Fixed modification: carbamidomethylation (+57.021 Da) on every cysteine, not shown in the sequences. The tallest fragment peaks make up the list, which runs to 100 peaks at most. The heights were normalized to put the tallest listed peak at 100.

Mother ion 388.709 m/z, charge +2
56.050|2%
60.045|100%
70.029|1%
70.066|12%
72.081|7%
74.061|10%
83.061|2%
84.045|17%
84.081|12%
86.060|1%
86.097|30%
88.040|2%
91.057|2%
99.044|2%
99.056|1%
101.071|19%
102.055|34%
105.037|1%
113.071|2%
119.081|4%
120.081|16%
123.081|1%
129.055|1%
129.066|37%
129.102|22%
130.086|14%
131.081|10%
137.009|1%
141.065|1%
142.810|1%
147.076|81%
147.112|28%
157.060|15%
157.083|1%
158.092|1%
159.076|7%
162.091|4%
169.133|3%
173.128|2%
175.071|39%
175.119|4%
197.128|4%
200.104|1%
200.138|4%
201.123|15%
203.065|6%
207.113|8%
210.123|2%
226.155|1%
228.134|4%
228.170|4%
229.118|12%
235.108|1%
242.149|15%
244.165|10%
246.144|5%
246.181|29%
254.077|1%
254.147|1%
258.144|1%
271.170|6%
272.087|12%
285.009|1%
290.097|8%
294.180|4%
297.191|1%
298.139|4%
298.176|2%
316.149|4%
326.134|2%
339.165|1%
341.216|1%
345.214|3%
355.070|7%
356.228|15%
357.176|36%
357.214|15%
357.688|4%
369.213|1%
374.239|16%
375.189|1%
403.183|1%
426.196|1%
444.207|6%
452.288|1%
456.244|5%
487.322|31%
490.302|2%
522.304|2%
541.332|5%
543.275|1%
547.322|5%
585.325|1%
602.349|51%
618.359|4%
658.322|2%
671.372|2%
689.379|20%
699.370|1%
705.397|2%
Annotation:
60.05	a1
147.08	a2
602.35	y5
175.07	b2
487.32	y4
86.10	imm(L/I)
147.11	y1
129.10	y1-H2O
689.38	y6
374.24	y3
157.06	b2-H2O
201.12	internal-DL-CO
357.21	y3-NH3
356.23	y3-H2O
130.09	y1-NH3
84.08	imm(K-NH3)
272.09	b3-H2O
229.12	internal-DL
244.17	y4 2+
290.10	b3
203.07	internal-SD
456.24	internal-DLIN
228.13	internal-IN
200.14	internal-IN-CO
316.15	internal-SDL
298.14	internal-SDL-H2O
671.37	y6-H2O
88.04	imm(D)
403.18	b4
375.19	a4
341.22	internal-LIN
585.33	y5-NH3
Proposed sequence: SSDLINK 0.95
Modifications: none
Share of listed intensity explained: 60%
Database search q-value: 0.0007
Neutral mass: 775.403 Da
Order taken from the database: I5-N6

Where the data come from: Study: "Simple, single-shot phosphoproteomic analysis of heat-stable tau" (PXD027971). The study's record names Macaca mulatta and Rattus norvegicus. Sample conditions: material: dorsolateral prefrontal cortex; time: 7 years of age; age group: young; extract: heat-stable fraction, total lysate (unenriched). Enzyme used for proteolysis: trypsin. MS instrument: Q Exactive.